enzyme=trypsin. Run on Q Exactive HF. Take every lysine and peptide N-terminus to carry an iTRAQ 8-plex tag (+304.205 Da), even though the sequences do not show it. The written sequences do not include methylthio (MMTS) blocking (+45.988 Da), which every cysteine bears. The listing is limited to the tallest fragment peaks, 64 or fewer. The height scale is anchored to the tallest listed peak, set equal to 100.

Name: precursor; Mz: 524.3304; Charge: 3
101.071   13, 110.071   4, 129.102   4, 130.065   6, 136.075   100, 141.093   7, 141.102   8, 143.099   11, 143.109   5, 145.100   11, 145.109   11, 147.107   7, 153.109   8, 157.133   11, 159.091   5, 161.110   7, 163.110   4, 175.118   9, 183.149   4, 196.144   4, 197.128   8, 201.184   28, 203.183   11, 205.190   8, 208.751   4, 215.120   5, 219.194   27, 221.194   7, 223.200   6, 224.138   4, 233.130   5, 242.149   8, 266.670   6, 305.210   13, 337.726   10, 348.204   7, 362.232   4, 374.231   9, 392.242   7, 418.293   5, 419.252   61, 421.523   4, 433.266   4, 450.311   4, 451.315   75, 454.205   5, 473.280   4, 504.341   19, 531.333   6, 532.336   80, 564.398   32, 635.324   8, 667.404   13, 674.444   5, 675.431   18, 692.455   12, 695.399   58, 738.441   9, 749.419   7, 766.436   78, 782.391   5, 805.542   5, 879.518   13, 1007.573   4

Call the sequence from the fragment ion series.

For precursor m/z 524.3304 and charge 3+: neutral mass 1569.969 Da.

Reading the y ions from the C-terminus, with water plus a proton (19.018) as the start:
y1 451.315: +432.297 = K(+304.21)
y2 564.398: +113.083 = L/I
y3 692.455: +128.057 = Q
y4 805.542: +113.087 = L/I
Mass difference, last y ion to MH+: 765.43 = a gap (residues unknown)

b series from the N-terminal end, starting value H+ (1.007):
b1 419.252: +418.245 = N with the terminal +304.21
b2 532.336: +113.084 = L/I
b3 695.399: +163.063 = Y
b4 766.436: +71.037 = A
b5 879.518: +113.082 = L/I
b6 1007.573: +128.055 = Q
How far from the last b ion to MH+ minus water? 545.39 = a mass that would fit K(+304.21) + L/I

The sequence assigned to this spectrum is NLYAIQLK, and its computed mass is 1569.970 Da. The ladders do not distinguish L from I.

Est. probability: 0.99
Annotated peaks: 451.32 -> y1 +K, 564.40 -> y2 +L, 692.46 -> y3 +Q, 805.54 -> y4 +I, 419.25 -> b1 +N, 532.34 -> b2 +L, 695.40 -> b3 +Y, 766.44 -> b4 +A, 879.52 -> b5 +I, 1007.57 -> b6 +Q, 674.44 -> y3-H2O, 675.43 -> y3-NH3, 504.34 -> a2, 667.40 -> a3, 738.44 -> a4, 242.15 -> internal-IQ, 101.07 -> immonium Q, 136.08 -> immonium Y, 305.21 -> cleaved tag